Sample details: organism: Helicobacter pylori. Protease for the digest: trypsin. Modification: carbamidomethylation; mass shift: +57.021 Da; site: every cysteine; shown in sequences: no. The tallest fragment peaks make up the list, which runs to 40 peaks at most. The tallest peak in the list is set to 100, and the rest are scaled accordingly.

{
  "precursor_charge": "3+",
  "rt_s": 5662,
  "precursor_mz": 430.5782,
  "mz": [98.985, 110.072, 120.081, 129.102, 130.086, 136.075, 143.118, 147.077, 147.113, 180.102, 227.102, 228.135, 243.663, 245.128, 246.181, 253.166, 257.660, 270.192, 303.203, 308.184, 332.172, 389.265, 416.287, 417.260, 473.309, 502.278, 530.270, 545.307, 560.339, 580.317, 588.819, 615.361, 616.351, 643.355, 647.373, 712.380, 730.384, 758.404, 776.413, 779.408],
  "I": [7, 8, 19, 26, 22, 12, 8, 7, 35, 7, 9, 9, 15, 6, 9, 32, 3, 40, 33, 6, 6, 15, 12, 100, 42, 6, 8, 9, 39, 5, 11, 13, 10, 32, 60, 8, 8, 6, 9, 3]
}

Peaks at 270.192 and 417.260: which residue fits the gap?
Subtraction gives 147.068, which matches the residue mass of phenylalanine (F) (147.068).

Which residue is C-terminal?
The residue is lysine (K).

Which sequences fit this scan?
* IRFPESSGIGVK (high, 90%)
* IRFPESSGVGIK (very low, 10%)

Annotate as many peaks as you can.
* 147.113 = y1
* 246.181 = y2
* 303.203 = y3
* 416.287 = y4
* 473.309 = y5
* 560.339 = y6
* 647.373 = y7
* 776.413 = y8
* 588.819 = y11^2+
* 270.192 = b2
* 417.260 = b3
* 257.660 = b4^2+
* 643.355 = b5
* 730.384 = b6
* 129.102 = y1-H2O
* 130.086 = y1-NH3
* 758.404 = y8-H2O
* 253.166 = b2-NH3
* 712.380 = b6-H2O
* 389.265 = a3
* 615.361 = a5
* 227.102 = internal-PE
* 228.135 = internal-GIG
* 245.128 = internal-FP
* 530.270 = internal-RFPE
* 120.081 = imm. F